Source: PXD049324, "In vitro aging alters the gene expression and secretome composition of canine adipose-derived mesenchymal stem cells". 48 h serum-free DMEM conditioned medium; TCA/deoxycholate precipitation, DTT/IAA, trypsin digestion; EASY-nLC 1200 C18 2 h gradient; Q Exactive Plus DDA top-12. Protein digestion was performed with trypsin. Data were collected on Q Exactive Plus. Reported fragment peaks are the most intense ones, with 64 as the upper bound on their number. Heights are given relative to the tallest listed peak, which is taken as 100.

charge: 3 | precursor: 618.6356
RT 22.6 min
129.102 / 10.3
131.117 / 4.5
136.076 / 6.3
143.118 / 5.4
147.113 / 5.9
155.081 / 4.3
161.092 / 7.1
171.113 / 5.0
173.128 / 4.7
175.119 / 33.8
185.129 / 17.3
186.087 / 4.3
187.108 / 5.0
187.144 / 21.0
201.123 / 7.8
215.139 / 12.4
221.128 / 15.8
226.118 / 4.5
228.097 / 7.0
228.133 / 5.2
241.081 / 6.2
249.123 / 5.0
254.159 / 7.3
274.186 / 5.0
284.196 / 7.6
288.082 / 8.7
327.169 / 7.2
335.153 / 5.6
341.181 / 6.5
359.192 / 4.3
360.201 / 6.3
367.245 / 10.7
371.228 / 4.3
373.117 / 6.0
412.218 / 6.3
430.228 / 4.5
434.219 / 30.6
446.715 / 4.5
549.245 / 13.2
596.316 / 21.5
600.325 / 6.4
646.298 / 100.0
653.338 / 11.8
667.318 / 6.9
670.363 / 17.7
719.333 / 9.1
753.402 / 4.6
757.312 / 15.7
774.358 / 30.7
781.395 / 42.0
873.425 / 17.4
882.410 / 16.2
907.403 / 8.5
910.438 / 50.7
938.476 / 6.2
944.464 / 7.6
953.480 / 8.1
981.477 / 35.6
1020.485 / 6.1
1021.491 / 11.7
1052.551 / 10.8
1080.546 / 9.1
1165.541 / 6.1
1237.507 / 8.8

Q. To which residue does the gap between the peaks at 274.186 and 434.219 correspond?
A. They sit 160.033 apart, and that matches cysteine (C) with carbamidomethylation (residue mass 160.031).

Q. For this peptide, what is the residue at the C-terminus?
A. Arginine, R.

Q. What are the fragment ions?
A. 143.118 internal IG-CO; 171.113 internal IG; 175.119 y1+; 186.087 internal GQ; 226.118 internal QP; 228.133 internal VQ; 254.159 b2+; 274.186 y2+; 327.169 b7++; 367.245 b3+; 373.117 internal PDC[Carbamidomethyl]; 434.219 y3+; 446.715 b9-H2O++; 549.245 y4+; 596.316 b6+; 646.298 y5+; 653.338 b7+; 753.402 a8+; 774.358 y6+; 781.395 b8+; 873.425 y7+; 910.438 b9+; 944.464 y8+; 953.480 a10+; 981.477 b10+; 1052.551 a11+; 1080.546 b11+

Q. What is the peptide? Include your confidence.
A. RPIGGDGQEAVQPDC[Carbamidomethyl]VR
Assignment confidence: 99%
Also possible: n/a

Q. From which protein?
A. Collagen type IV alpha 2 chain (COL4A2, A0A8I3PJI8), residues 1023 to 1039; the same sequence is also encoded elsewhere (other genes: 4).

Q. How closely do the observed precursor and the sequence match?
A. A theoretical m/z of 618.6356 puts the error at 0.0 ppm.